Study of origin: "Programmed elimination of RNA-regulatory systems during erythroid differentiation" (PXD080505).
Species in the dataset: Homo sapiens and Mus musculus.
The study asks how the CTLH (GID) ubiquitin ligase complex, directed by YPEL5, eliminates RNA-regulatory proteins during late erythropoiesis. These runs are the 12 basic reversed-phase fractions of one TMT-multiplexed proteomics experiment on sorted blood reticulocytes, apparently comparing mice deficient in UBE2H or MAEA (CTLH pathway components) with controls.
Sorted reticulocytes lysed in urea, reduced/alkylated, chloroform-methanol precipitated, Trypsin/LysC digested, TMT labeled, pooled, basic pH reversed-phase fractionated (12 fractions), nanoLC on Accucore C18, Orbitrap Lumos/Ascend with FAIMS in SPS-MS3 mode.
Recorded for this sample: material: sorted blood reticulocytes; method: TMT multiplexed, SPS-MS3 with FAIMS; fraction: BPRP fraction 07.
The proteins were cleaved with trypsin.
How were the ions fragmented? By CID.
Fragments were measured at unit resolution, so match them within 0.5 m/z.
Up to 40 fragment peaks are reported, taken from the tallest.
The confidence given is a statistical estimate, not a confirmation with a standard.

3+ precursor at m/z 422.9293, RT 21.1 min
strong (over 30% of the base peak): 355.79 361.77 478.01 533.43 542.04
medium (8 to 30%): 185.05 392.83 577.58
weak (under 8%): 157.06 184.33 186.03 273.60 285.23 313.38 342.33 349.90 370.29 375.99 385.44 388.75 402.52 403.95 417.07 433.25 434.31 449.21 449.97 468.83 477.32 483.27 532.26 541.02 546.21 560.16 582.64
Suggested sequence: LAQGLTHLGK(tmt)
Confidence: 99%
Modifications: a TMT 6/10/11-plex tag on K10
Theoretical neutral mass: 1265.7659 Da
Neutral mass: 1265.766 Da
Labelled peaks:
b2	185.05
a3	285.23
b4	370.29
y9^3+	385.44
y5^2+	392.83
precursor-H2O^3+	417.07
y2	433.25
y2 13C	434.31
y6^2+	449.21
y7^2+	478.01
y8^2+	542.04
y9^2+	577.58